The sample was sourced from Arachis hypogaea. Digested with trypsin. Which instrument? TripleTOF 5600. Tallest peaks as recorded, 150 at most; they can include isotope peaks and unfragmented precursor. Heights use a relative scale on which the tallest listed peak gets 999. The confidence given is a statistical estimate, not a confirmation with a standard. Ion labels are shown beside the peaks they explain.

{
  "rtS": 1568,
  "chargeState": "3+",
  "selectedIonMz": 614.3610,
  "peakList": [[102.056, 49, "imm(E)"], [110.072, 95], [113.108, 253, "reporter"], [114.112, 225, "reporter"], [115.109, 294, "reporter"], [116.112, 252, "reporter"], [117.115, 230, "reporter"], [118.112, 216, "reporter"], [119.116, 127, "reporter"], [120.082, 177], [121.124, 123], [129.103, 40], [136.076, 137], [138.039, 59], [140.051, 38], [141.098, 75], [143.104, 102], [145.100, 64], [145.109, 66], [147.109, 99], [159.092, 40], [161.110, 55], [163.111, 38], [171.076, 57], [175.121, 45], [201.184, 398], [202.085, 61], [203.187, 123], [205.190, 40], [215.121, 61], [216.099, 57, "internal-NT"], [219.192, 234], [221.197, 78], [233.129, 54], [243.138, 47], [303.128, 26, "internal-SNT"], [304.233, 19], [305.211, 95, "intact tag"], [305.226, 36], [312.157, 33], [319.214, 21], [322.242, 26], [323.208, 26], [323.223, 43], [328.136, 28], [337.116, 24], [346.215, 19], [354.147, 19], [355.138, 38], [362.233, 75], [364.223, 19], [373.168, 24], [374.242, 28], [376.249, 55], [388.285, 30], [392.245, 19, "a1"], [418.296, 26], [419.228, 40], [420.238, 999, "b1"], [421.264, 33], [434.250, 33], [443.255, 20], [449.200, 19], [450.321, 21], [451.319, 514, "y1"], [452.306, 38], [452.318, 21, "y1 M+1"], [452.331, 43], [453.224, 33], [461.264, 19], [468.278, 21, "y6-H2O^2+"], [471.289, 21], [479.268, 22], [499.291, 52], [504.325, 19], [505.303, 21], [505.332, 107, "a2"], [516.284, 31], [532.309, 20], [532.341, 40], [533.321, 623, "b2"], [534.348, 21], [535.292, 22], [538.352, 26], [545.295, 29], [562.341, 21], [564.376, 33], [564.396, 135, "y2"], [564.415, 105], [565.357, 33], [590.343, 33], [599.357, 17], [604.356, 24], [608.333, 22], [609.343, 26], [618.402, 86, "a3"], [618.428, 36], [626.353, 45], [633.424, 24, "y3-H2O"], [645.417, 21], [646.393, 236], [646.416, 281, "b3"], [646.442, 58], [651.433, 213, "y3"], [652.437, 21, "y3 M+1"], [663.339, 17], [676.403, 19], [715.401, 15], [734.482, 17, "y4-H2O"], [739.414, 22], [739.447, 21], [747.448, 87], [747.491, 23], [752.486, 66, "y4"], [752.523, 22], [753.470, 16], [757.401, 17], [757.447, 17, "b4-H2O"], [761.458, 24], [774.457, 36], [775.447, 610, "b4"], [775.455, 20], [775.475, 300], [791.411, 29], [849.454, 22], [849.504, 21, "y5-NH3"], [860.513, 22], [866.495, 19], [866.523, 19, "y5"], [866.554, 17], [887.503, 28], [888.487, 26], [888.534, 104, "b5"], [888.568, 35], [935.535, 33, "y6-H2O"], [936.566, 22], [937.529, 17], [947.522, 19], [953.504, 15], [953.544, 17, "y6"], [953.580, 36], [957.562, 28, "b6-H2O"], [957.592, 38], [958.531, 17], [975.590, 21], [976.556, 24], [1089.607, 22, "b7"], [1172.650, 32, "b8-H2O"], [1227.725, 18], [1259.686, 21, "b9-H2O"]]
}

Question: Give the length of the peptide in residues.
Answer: 11 amino acid residues.

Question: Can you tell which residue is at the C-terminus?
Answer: Lysine (K).

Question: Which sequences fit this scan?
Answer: (+304.21)-DILEISNTSLK(+304.21)
Probability correct: 99%

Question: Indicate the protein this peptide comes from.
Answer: Phosphotransferase (Ahy_A03g014503, A0A445DXW4), residues 428 to 438 (shared; other genes: 1).